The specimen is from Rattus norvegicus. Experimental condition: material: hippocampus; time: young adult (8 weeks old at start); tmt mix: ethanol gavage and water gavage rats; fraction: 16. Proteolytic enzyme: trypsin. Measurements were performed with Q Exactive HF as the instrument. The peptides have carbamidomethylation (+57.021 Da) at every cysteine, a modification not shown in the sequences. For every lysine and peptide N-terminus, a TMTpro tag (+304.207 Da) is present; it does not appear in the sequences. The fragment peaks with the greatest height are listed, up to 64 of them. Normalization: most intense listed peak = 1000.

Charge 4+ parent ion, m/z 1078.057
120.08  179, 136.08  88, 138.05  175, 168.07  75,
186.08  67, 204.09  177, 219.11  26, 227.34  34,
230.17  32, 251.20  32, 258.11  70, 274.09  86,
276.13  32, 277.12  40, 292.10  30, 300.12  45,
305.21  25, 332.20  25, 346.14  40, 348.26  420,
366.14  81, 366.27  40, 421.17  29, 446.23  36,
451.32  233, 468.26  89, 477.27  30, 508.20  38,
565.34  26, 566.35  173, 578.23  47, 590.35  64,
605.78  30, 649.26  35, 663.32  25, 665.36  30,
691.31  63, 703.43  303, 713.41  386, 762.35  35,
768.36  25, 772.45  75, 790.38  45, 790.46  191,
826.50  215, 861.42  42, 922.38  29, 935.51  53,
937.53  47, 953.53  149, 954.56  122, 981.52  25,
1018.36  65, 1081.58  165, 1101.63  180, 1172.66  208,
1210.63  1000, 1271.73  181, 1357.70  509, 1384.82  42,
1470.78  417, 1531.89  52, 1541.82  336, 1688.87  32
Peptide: DGLISYQEFLAFESVLCAPDSMFIVAFQLFDK, 0.99
Calculated monoisotopic mass: 4308.2024 Da | Bonds covered: 22 of 31 | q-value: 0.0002 | Neutral mass: 4308.199 Da | Order not fixed by the main ion series: D1-G2, E13-A18, P19-M22
Identified fragments: 451.32 (y1), 566.35 (y2), 713.41 (y3), 826.50 (y4), 954.56 (y5), 1101.63 (y6), 1172.66 (y7), 1271.73 (y8), 1384.82 (y9), 1531.89 (y10), 981.52 (y14^2), 477.27 (b2), 590.35 (b3), 703.43 (b4), 790.46 (b5), 953.53 (b6), 1081.58 (b7), 1210.63 (b8), 1357.70 (b9), 1470.78 (b10), 1541.82 (b11), 1688.87 (b12), 937.53 (y5-NH3), 772.45 (b5-H2O), 935.51 (b6-H2O), 219.11 (int. AF), 258.11 (int. QE), 276.13 (int. FQ), 277.12 (int. EF), 300.12 (int. PDS), 332.20 (int. FLA), 421.17 (int. YQE), 508.20 (int. SYQE), 578.23 (int. PDSMF), 691.31 (int. PDSMFI), 120.08 (Imm-F), 136.08 (Imm-Y), 305.21 (intact tag)